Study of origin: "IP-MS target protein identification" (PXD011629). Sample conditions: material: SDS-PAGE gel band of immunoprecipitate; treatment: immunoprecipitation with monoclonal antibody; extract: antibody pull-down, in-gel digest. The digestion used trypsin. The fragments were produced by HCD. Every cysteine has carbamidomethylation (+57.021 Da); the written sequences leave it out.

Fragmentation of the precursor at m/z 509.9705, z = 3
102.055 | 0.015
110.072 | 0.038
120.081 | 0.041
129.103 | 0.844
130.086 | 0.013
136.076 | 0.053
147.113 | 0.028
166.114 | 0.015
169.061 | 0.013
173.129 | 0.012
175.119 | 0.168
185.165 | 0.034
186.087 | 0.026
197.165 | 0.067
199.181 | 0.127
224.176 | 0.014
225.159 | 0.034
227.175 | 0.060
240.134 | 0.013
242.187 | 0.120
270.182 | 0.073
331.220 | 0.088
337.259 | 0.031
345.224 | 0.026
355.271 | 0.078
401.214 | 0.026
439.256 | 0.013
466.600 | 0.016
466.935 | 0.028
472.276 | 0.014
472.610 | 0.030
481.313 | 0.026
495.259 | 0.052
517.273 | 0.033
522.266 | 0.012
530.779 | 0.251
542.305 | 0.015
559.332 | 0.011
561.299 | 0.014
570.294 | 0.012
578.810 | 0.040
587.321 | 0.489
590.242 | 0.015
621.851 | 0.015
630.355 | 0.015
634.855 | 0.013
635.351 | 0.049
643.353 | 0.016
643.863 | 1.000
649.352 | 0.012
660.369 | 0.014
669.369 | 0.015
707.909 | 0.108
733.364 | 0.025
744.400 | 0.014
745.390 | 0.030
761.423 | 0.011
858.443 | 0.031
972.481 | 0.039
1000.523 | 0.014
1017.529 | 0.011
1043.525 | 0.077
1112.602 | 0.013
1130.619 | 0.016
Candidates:
- LKLIANNTTVERR (prob. 99%)
Modifications: none; Molecular formula: C65H118N22O20; Theoretical neutral mass: 1526.8893 Da; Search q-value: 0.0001; Order taken from the database: V10-E11
Fragment matches: 102.06 immonium E, 166.11 y2^2, 175.12 y1, 186.09 internal AN, 199.18 internal LI-28, 224.18 b2-18, 225.16 b2-17, 227.18 internal LI, 242.19 b2, 331.22 y2, 337.26 b3-18, 355.27 b3, 472.28 y12^3, 495.26 y8^2, 522.27 y9-17^2, 530.78 y9^2, 542.31 y4-17, 559.33 y4, 578.81 y10-17^2, 587.32 y10^2, 634.86 y11-18^2, 635.35 y11-17^2, 643.35 y5-17, 643.86 y11^2, 707.91 y12^2, 744.40 y6-17, 761.42 y6, 858.44 y7-17, 972.48 y8-17, 1043.53 y9-17